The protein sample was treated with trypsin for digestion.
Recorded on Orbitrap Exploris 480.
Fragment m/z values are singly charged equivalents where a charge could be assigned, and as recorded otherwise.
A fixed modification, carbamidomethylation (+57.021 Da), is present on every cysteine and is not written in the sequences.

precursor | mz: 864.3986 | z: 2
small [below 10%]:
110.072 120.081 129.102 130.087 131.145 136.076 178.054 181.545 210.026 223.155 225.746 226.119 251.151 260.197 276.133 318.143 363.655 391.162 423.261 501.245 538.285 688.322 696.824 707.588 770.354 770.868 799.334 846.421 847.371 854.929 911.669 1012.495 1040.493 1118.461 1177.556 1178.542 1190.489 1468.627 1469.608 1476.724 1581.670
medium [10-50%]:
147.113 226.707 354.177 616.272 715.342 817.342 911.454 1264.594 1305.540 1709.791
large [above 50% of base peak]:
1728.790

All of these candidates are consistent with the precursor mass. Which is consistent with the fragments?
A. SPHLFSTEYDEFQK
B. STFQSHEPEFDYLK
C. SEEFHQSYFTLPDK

Choose B, STFQSHEPEFDYLK.

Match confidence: 99%
Marked peaks: {"110.072": "immonium H", "120.081": "immonium F", "129.102": "y1-H2O", "130.087": "y1-NH3", "136.076": "immonium Y", "147.113": "y1", "260.197": "y2", "318.143": "b3-H2O", "423.261": "y3", "538.285": "y4", "688.322": "y11-NH3 2+", "696.824": "y11 2+", "770.354": "y12 2+", "799.334": "b7-H2O", "817.342": "b7", "911.454": "y7", "1040.493": "y8", "1177.556": "y9", "1190.489": "b10", "1264.594": "y10", "1305.540": "b11", "1468.627": "b12", "1581.670": "b13"}